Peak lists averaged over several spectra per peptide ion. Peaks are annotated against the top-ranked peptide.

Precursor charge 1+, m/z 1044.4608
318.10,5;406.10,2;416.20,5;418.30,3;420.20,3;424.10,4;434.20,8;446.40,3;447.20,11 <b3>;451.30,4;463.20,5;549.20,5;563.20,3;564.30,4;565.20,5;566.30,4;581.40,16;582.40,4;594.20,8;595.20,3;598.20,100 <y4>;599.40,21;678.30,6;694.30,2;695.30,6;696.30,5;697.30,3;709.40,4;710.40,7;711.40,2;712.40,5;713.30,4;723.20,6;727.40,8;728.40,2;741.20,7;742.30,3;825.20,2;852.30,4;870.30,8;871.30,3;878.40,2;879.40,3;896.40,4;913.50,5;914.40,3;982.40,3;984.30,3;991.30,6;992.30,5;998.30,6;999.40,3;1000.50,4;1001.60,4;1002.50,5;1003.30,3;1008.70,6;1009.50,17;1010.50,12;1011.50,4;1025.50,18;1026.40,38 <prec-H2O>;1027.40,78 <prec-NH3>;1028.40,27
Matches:
- MWEFFER | 0.99
PTMs: none | Theoretical neutral mass: 1043.4535 Da | Source protein: Large ribosomal subunit protein uL5 (rplE, P62399) | Organism: Escherichia coli | Stretches of unproven order: M1-E3, F4-R7

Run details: The biological material was derived from Escherichia coli. Frag. method: CID. Low-resolution MS/MS; allow 0.5 m/z on fragment masses.